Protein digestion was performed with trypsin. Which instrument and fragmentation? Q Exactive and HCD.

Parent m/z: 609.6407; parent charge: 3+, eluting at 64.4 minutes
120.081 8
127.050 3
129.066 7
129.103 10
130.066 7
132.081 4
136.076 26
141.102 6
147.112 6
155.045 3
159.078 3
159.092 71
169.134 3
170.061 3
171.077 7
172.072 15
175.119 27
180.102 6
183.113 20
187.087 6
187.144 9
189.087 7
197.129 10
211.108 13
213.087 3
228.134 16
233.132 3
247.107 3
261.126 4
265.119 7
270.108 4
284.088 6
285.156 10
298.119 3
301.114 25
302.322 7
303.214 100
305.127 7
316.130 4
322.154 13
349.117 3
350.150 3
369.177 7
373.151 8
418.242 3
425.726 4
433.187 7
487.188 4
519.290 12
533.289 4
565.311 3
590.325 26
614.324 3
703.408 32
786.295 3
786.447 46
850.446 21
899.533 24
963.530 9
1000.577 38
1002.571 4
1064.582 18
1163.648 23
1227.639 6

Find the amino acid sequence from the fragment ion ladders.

The neutral mass is 1825.900 Da for the 3+ precursor at m/z 609.6407.

y ladder, read from the C-terminal end, beginning with water plus a proton (19.018):
y1 175.119: +156.101 = R
y2 303.214: +128.095 = K
y3 418.242: +115.028 = D
y4 519.290: +101.048 = T
y5 590.325: +71.035 = A
y6 703.408: +113.083 = L/I
y7 850.446: +147.038 = M(+15.99)
y8 963.530: +113.084 = L/I
y9 1064.582: +101.052 = T
y10 1227.639: +163.057 = Y
Taking the last y ion from MH+ leaves 599.27 = an unassigned stretch

b ions in order from the N-terminus, measured from a proton (1.007):
b2 228.134: +227.127 = a gap that may be A + R, or L/I + N, or Q + V (this step gives no order)
b3 285.156: +57.022 = G

Joining the ladders at b 285.156 and y 1227.639: 315.12 = a gap that may be E + W (this step gives no order)

Combined: <gap 227.127>G<gap 315.12>YTLM[+15.9949]LATDKR. These steps give only the mass of each gap. L stands for leucine or isoleucine, which have the same mass.

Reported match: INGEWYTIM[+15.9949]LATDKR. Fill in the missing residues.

227.127 = IN (calculated 227.127)
315.12 = EW (calculated 315.122)
Its calculated mass is 1825.903 Da, and the precursor gives 1825.900.

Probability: 0.99
Explained peaks: 136.076 immonium Y; 159.092 immonium W; 172.072 internal-NG; 175.119 y1; 211.108 b2-17; 228.134 b2; 233.132 internal-IM[+15.9949]-28; 247.107 internal-YT-18; 261.126 internal-IM[+15.9949]; 265.119 internal-YT; 285.156 b3; 298.119 internal-EW-18; 301.114 internal-NGE; 303.214 y2; 316.130 internal-EW; 322.154 internal-WY-28; 350.150 internal-WY; 373.151 internal-GEW; 418.242 y3; 425.726 y7(2+); 519.290 y4; 590.325 y5; 614.324 y10(2+); 703.408 y6; 786.447 y7-64; 850.446 y7; 899.533 y8-64; 963.530 y8; 1000.577 y9-64; 1064.582 y9; 1163.648 y10-64; 1227.639 y10